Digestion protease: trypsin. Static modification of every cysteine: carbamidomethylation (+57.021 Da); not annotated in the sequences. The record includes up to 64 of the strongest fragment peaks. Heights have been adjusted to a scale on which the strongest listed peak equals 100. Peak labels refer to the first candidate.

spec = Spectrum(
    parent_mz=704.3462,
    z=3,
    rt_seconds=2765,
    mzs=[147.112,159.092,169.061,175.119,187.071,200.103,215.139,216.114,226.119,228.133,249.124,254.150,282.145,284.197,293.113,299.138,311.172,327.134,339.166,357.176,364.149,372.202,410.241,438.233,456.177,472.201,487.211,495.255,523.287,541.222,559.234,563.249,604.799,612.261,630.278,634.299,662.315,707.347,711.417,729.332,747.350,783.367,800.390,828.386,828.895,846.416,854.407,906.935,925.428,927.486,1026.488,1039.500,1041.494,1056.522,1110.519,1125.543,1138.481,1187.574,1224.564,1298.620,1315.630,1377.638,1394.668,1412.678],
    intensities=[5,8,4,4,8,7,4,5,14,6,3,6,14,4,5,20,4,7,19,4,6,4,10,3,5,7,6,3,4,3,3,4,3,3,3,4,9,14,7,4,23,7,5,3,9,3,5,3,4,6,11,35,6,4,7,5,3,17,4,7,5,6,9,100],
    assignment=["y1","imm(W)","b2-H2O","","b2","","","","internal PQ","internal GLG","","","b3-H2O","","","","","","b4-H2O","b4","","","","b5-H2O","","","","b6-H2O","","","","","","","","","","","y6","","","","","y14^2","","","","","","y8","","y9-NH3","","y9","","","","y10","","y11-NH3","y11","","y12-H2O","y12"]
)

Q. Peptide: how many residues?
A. 19 residues in total.

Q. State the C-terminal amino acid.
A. K, that is, lysine.

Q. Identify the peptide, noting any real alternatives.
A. EGLGVGWPQMETDHEGLKK
Match probability: 0.99